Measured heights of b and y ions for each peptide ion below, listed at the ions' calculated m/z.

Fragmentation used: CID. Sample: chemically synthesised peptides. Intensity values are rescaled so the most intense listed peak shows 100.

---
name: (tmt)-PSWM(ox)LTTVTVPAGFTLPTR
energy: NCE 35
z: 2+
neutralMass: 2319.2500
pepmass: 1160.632
mzs: [600.3343, 747.3697, 959.5309, 961.5015, 1058.5994, 1062.5492, 1258.7155, 1262.6653, 1359.7631, 1361.7336, 1460.8108, 1573.8948]
intensities: [9, 9, 100, 18, 18, 9, 18, 9, 18, 9, 18, 18]
annotation: ["b(3)", "b(4)", "y(9)", "b(6)", "y(10)", "b(7)", "y(12)", "b(9)", "y(13)", "b(10)", "y(14)", "y(15)"]

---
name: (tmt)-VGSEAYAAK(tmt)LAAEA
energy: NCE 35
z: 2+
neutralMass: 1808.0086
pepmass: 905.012
mzs: [329.2386, 386.2601, 473.2921, 474.2558, 602.3347, 604.3478, 668.8691, 673.3718, 712.3851, 724.9293, 740.8959, 760.4479, 795.9664, 831.5137, 836.4351, 860.4877, 907.4723, 973.5880, 978.5094, 1136.6512, 1207.6884, 1335.7672, 1336.7310, 1423.7631, 1480.7845]
intensities: [5, 3, 4, 2, 16, 4, 48, 11, 2, 52, 1, 69, 63, 9, 13, 100, 1, 8, 7, 8, 9, 3, 3, 1, 8]
annotation: ["b(1)", "b(2)", "b(3)", "y(5)", "b(4)", "y(10)^2", "y(11)^2", "b(5)", "y(12)^2", "b(10)^2", "y(13)^2", "b(11)^2", "b(12)^2", "y(6)", "b(6)", "b(13)^2", "b(7)", "y(8)", "b(8)", "y(9)", "y(10)", "b(9)", "y(11)", "y(12)", "y(13)"]

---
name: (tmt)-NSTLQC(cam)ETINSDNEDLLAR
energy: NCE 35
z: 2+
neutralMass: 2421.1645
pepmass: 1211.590
mzs: [344.2131, 359.2401, 431.2452, 472.3242, 516.7515, 532.2928, 573.7729, 587.3511, 645.3769, 716.3937, 745.3601, 773.4355, 830.4366, 889.4047, 933.4661, 945.4636, 1032.4956, 1039.9866, 1062.5087, 1146.5386, 1163.5564, 1259.6227, 1276.6405, 1360.6703, 1390.6833, 1477.7155, 1489.7129, 1592.7423, 1649.7435, 1706.7853, 1777.8021, 1835.8279, 1890.8862, 1950.8549, 1991.9338]
intensities: [3, 3, 9, 54, 1, 23, 2, 19, 27, 5, 5, 36, 100, 2, 17, 12, 25, 8, 38, 61, 34, 30, 35, 35, 22, 6, 16, 72, 31, 4, 10, 7, 10, 30, 4]
annotation: ["b(1)", "y(3)", "b(2)", "y(4)", "y(9)^2", "b(3)", "y(10)^2", "y(5)", "b(4)", "y(6)", "y(13)^2", "b(5)", "y(7)", "y(15)^2", "b(6)", "y(8)", "y(9)", "y(18)^2", "b(7)", "y(10)", "b(8)", "y(11)", "b(9)", "y(12)", "b(10)", "b(11)", "y(13)", "b(12)", "y(14)", "b(13)", "y(15)", "b(14)", "y(16)", "b(15)", "y(17)"]

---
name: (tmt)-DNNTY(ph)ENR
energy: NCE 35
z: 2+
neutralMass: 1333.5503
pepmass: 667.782
mzs: [289.1619, 331.1207, 345.1971, 381.6445, 418.2045, 459.2401, 573.2830, 661.2341, 674.3307, 762.2818, 876.3248, 917.3604, 990.3677, 1046.4030, 1160.4459]
intensities: [41, 8, 100, 2, 21, 23, 47, 21, 16, 21, 21, 31, 74, 82, 66]
annotation: ["y(2)", "y(4)^2", "b(1)", "y(5)^2", "y(3)", "b(2)", "b(3)", "y(4)", "b(4)", "y(5)", "y(6)", "b(5)", "y(7)", "b(6)", "b(7)"]

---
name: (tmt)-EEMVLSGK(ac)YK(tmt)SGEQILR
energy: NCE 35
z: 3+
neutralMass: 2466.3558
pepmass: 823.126
mzs: [288.2030, 329.6978, 358.2085, 359.2128, 401.2871, 401.7245, 488.2554, 529.3456, 573.3073, 580.3535, 619.2959, 654.8390, 658.3882, 661.8851, 715.4097, 718.3643, 746.9379, 775.4486, 802.4418, 831.4484, 833.4680, 875.5067, 876.9839, 905.4947, 918.4804, 925.0409, 970.0160, 975.5018, 990.5611, 1034.0453, 1055.0824, 1090.5873, 1145.6074, 1147.1294, 1159.6996, 1308.6707, 1322.7629, 1492.8685, 1549.8900, 1636.9220, 1750.0061]
intensities: [3, 6, 2, 11, 2, 2, 20, 23, 3, 5, 26, 2, 7, 12, 20, 38, 12, 22, 100, 17, 21, 30, 13, 8, 16, 17, 35, 8, 39, 30, 24, 25, 15, 43, 9, 6, 8, 2, 3, 4, 1]
annotation: ["y(2)", "y(5)^2", "y(6)^2", "b(1)", "y(3)", "y(7)^2", "b(2)", "y(4)", "b(8)^2", "y(8)^2", "b(3)", "b(9)^2", "y(5)", "y(9)^2", "y(6)", "b(4)", "y(10)^2", "y(11)^2", "y(7)", "b(5)", "b(10)^2", "y(13)^2", "b(11)^2", "b(12)^2", "b(6)", "y(14)^2", "b(13)^2", "b(7)", "y(15)^2", "b(14)^2", "y(16)^2", "b(15)^2", "b(8)", "b(16)^2", "y(8)", "b(9)", "y(9)", "y(10)", "y(11)", "y(12)", "y(13)"]

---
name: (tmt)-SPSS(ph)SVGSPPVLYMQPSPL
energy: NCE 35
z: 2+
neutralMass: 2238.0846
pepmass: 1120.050
mzs: [413.2395, 414.2550, 672.3385, 755.3174, 835.4019, 854.3858, 911.4073, 948.4859, 998.4393, 1095.4921, 1144.6071, 1241.6599, 1291.6133, 1328.6919, 1385.7134, 1404.6974, 1567.7606, 1698.8011, 1826.8597]
intensities: [19, 2, 5, 9, 15, 11, 4, 32, 24, 8, 6, 100, 34, 3, 16, 9, 8, 6, 28]
annotation: ["y(4)", "b(2)", "y(6)", "b(5)", "y(7)", "b(6)", "b(7)", "y(8)", "b(8)", "b(9)", "y(10)", "y(11)", "b(11)", "y(12)", "y(13)", "b(12)", "b(13)", "b(14)", "b(15)"]

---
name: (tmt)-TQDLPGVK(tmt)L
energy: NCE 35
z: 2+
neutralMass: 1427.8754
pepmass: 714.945
mzs: [331.2179, 459.2765, 489.3598, 574.3034, 588.4282, 645.4497, 649.3976, 687.3875, 742.5024, 784.4402, 841.4617, 855.5865, 940.5301, 970.6135, 1098.6720]
intensities: [5, 5, 12, 100, 2, 7, 53, 31, 47, 2, 2, 64, 6, 5, 5]
annotation: ["b(1)", "b(2)", "y(2)", "b(3)", "y(3)", "y(4)", "b(8)^2", "b(4)", "y(5)", "b(5)", "b(6)", "y(6)", "b(7)", "y(7)", "y(8)"]

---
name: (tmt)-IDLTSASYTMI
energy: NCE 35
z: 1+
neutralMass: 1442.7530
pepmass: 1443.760
mzs: [458.2812, 571.3653, 672.4130, 685.3225, 759.4450, 830.4821, 873.4022, 917.5141, 1080.5775, 1181.6251, 1312.6656]
intensities: [61, 39, 45, 3, 45, 100, 3, 97, 48, 87, 39]
annotation: ["b(2)", "b(3)", "b(4)", "y(6)", "b(5)", "b(6)", "y(8)", "b(7)", "b(8)", "b(9)", "b(10)"]

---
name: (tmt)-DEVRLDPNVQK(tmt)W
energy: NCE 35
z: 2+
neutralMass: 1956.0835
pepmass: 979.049
mzs: [345.1971, 474.2397, 562.3550, 614.8480, 690.4136, 729.4092, 742.4328, 789.4821, 806.9540, 842.4933, 877.0041, 903.5250, 957.5203, 1000.5778, 1115.6046, 1168.6160, 1228.6887, 1267.6843, 1395.7429, 1483.8583]
intensities: [2, 2, 5, 3, 5, 3, 12, 3, 14, 2, 9, 1, 100, 98, 2, 1, 2, 2, 3, 1]
annotation: ["b(1)", "b(2)", "y(2)", "y(8)^2", "y(3)", "b(4)", "y(10)^2", "y(4)", "y(11)^2", "b(5)", "b(11)^2", "y(5)", "b(6)", "y(6)", "y(7)", "b(8)", "y(8)", "b(9)", "b(10)", "y(10)"]